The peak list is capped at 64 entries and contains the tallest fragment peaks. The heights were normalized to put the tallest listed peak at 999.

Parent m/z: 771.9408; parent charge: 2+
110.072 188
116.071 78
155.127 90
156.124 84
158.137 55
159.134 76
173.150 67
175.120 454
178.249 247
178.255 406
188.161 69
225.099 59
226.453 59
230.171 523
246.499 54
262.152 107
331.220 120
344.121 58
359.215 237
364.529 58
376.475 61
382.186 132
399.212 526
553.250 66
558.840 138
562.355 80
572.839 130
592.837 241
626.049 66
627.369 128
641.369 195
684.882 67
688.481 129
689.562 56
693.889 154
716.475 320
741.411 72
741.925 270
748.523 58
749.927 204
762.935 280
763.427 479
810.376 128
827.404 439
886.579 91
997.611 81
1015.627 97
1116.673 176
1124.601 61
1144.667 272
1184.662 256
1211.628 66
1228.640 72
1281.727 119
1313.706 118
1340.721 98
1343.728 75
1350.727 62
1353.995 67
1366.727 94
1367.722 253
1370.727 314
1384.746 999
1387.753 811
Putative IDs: {"[+229.1629]-EK[+229.1629]PTTEHSR": "99%"}
Share of listed intensity explained: 49%
Peak assignments: {"175.12": "y1 +R", "262.15": "y2 +S", "399.21": "y3 +H", "827.40": "y7", "1184.66": "y8 +K[+229.1629]", "592.84": "y8(2+)", "359.22": "b1 +[+229.1629]-E", "716.48": "b2 +K[+229.1629]", "1015.63": "b5 +PTT", "1144.67": "b6 +E", "572.84": "b6(2+)", "1281.73": "b7 +H", "641.37": "b7(2+)", "684.88": "b8(2+) +S", "382.19": "y3-NH3", "810.38": "y7-NH3", "997.61": "b5-H2O", "331.22": "a1", "688.48": "a2", "1116.67": "a6", "762.94": "precursor-H2O(2+)", "763.43": "precursor-NH3(2+)", "225.10": "internal HS", "110.07": "H immonium", "230.17": "whole tag"}

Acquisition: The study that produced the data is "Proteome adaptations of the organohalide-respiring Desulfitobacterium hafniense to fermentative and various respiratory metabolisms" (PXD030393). Biological source: Desulfitobacterium hafniense DCB-2. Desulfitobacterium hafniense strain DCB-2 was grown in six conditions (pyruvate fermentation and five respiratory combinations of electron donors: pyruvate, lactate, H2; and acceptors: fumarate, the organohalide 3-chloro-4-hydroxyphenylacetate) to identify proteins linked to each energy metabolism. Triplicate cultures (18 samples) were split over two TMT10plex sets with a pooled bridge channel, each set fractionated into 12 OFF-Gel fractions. Experimental condition: strain: DCB-2; material: cells; extract: OFF-Gel peptide fraction; fraction: 09. enzyme=trypsin. Mass spectrometer: Orbitrap Fusion Lumos. Fragmentation method: HCD.